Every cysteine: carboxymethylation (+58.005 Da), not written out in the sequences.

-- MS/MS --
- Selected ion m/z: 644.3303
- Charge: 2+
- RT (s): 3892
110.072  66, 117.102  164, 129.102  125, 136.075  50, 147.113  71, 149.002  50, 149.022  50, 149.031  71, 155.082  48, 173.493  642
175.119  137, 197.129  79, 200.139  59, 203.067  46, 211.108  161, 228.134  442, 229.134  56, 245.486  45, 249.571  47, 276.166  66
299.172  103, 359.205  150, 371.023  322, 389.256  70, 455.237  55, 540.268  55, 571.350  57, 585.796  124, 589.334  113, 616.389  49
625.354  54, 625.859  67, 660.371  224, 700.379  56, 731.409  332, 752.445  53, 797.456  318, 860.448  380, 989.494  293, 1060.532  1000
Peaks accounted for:
y(1) +R 175.119
y(2) +T 276.166
y(3) +I 389.256
y(5) +AE 589.334
y(6) +A 660.371
y(7) +A 731.409
y(8) +E 860.448
y(9) +E 989.494
y(10) +A 1060.532
b(2) +VQ 228.134
b(3) +A 299.172
y(11)-H2O 2+ 585.796
b(2)-NH3 211.108
a(2) 200.139
Top hit: VQAEEAAAEITR
Estimated probability: 0.99
PTMs: none; Chemical formula: C53H90N16O21; Theoretical neutral mass: 1286.6466 Da; Precursor mass error: -0.5 ppm; Cleavages seen: 9 of 11; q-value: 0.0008; Protein match: Nucleolar protein 56 (NOP56, O00567); Protein positions: 426-437; Taxon: Homo sapiens; Neutral mass: 1286.646 Da; Order not fixed by the main ion series: V1-Q2, A8-E9

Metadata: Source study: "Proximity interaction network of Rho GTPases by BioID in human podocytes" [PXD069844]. Taxon: Homo sapiens. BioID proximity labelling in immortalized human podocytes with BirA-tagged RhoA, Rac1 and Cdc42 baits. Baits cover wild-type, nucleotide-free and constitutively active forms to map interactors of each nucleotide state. The proteins were cleaved with trypsin. MS/MS acquired on Orbitrap Fusion.